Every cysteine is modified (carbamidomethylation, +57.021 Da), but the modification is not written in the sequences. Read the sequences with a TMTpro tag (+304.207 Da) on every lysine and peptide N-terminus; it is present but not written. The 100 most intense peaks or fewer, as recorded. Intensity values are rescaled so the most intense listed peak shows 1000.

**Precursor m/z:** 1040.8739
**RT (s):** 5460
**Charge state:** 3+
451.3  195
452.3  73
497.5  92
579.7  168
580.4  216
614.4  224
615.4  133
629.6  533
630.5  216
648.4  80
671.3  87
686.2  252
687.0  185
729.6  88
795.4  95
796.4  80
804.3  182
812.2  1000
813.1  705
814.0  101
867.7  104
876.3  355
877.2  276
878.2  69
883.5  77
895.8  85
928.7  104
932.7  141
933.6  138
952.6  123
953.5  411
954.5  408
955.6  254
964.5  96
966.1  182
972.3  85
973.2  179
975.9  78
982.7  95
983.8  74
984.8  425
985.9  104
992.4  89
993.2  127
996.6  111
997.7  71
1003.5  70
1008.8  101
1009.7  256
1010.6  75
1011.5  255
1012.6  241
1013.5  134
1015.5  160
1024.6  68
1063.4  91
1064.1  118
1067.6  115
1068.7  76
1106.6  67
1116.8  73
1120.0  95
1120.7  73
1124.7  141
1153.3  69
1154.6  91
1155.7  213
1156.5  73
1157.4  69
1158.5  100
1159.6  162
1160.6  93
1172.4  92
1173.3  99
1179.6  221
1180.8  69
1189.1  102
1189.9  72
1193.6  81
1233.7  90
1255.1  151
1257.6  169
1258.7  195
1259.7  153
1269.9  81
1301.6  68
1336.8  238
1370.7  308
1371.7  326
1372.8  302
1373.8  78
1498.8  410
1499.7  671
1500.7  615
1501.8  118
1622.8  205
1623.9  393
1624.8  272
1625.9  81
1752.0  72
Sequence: DLDFSEFVIQPQNESNPELYK (confidence 99%)
PTMs: only the fixed ones
Elemental formula: C129[13C]14H216N28[15N]4O45
Theoretical neutral mass: 3119.5948 Da
Mass error: +1.6 ppm
Intensity explained: 27%
Backbone bonds with an ion: 13 of 20
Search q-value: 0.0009
Organism: Homo sapiens
Precursor neutral mass: 3119.600 Da
Order taken from the database: D1-D3, P11-E14, P17-L19
What each peak is:
- 812.2: y11(2+)
- 953.5: y5
- 1498.8: b10
- 876.3: y12(2+)
- 1371.7: b9 isotope
- 1370.7: b9
- 1011.5: b6
- 614.4: y2
- 1622.8: y11
- 451.3: y1
- 1257.6: b8
- 932.7: y13(2+)
- 1067.6: y6
- 1158.5: b7
- 1120.0: y16(2+)
- 795.4: b4
- 1154.6: y7
- 648.4: b3
- 1068.7: y6 isotope
- 452.3: y1 isotope

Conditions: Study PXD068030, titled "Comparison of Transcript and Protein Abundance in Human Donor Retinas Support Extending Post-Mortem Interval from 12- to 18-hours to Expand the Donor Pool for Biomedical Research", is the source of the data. Species of origin: Homo sapiens. The sample: material: retina (macular punch inferior to fovea); mixed in multiplex: post-mortem interval 12 h and 18 h, 7 donors; fraction: high pH fraction 27% acetonitrile. Proteolysis: trypsin. MS2 spectra: CID, acquired on Orbitrap Eclipse. Fragment m/z values are accurate only to about 0.5.